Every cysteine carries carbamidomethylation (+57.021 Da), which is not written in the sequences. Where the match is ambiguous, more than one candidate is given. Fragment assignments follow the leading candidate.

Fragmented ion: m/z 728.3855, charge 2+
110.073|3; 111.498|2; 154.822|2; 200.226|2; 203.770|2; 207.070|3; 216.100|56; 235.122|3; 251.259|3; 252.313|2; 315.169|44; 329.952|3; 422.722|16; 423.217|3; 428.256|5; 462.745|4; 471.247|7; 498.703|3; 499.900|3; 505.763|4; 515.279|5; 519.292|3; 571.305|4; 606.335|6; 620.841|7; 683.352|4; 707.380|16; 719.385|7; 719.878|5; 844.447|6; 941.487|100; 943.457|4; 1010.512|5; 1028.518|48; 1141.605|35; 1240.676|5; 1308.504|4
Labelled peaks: 110.07 (H immonium), 216.10 (b2), 235.12 (internal PH), 315.17 (b3), 422.72 (y8(2+)), 428.26 (b4), 471.25 (y9(2+)), 505.76 (y10-H2O(2+)), 519.29 (y5), 571.31 (y11(2+)), 620.84 (y12(2+)), 707.38 (y7), 719.39 (precursor-H2O(2+)), 719.88 (precursor-NH3(2+)), 941.49 (y9), 1010.51 (y10-H2O), 1028.52 (y10), 1141.61 (y11), 1240.68 (y12)
Proposed sequence: TNVLSPHTSGSISR
Match probability: 99%
Modified residues: none; Molecular formula: C60H102N20O22; Explained intensity: 86%; Backbone bonds with an ion: 7 of 13; Source protein: Lysophosphatidic acid receptor 3 (LPAR3, Q9UBY5); Residues: 217-230; Taxon: Homo sapiens; Residues the ladder does not order: T1-N2, T8-S9, G10-R14

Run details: The analysed material came from Homo sapiens. The digesting enzyme was trypsin. The method of fragmentation was HCD.